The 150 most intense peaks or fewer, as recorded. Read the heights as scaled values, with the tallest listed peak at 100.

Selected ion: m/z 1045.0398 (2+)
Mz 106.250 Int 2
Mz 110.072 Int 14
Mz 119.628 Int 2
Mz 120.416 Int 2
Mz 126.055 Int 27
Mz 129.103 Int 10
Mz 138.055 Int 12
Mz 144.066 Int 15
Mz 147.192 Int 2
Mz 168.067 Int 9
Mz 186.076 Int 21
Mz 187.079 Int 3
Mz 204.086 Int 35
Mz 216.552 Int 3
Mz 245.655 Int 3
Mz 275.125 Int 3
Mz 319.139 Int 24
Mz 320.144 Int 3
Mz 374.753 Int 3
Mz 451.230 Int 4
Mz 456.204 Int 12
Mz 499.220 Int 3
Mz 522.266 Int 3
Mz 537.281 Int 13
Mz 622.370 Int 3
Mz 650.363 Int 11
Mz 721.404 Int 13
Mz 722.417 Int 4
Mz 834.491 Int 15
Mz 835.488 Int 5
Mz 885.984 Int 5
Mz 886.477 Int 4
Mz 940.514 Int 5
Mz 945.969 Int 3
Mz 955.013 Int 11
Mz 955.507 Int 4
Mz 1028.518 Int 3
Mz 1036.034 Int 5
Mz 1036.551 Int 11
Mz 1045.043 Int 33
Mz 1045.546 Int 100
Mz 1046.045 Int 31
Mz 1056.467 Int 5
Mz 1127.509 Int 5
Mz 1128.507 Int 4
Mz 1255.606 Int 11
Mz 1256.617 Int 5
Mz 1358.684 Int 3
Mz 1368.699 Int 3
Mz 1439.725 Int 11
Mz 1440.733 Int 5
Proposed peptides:
#1 AKAEHLAIKAAAAHSYHHY: 0.90
Modified residues: none
Calculated monoisotopic mass: 2088.0653 Da
Error: -0.1 ppm
Matched intensity: 41%
Cleavages seen: 8 of 18
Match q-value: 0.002
Organism: Diaphorina citri
Neutral mass: 2088.065 Da
Residues the ladder does not order: A1-H5, A11-Y16, H18-Y19
Peaks accounted for: {"1045.043": "parent^2+", "319.139": "y2", "834.491": "b8", "110.072": "imm(H)", "721.404": "b7", "537.281": "b5", "456.204": "y3", "1439.725": "y13", "650.363": "b6", "1255.606": "y11", "1036.551": "parent-17^2+", "1036.034": "parent-18^2+", "1127.509": "y10", "835.488": "b8 isotope", "1256.617": "y11 isotope", "885.984": "b17^2+", "1440.733": "y13 isotope", "1056.467": "y9", "451.230": "internal AEHL", "1128.507": "y10 isotope", "622.370": "a6", "1368.699": "y12", "275.125": "internal HH", "320.144": "y2 isotope"}

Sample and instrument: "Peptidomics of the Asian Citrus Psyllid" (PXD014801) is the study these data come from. The specimen is from Diaphorina citri. Enzyme: none (no digestion step). Data were collected on Orbitrap Fusion Lumos.